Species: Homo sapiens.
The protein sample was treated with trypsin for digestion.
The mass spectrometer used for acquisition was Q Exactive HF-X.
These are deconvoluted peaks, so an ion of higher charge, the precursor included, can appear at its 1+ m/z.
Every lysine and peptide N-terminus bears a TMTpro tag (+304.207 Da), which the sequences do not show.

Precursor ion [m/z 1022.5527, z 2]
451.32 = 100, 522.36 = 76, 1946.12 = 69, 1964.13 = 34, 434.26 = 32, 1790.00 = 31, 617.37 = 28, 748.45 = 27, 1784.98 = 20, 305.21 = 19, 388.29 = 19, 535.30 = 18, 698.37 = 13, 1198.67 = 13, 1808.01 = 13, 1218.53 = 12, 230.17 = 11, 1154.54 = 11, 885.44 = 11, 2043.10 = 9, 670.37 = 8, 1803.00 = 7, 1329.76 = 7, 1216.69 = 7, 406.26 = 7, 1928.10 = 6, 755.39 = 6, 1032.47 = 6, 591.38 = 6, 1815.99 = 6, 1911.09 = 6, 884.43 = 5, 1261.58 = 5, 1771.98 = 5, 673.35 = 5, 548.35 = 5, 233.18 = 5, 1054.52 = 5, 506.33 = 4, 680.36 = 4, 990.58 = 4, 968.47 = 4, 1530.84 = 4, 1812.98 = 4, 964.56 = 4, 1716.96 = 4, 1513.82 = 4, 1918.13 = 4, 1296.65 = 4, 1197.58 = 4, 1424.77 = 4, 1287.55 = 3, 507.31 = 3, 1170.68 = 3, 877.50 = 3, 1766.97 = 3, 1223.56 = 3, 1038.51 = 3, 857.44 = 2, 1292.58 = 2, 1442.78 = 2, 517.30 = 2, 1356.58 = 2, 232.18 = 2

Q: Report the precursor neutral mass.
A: Neutral mass = 2 × (m/z − 1.00728) = 2043.091 Da.

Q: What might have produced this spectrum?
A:
1. SRS(ph)PLELEPEAK (confidence 98%)

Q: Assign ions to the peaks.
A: 305.21: intact tag, 451.32: y1, 522.36: y2, 548.35: b2, 617.37: b3-H3PO4, 748.45: y4, 877.50: y5, 990.58: y6, 1054.52: b6, 1198.67: b8-H3PO4, 1296.65: b8, 1329.76: y9, 1424.77: b10-H3PO4

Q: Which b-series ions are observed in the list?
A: b2, b6 and b8.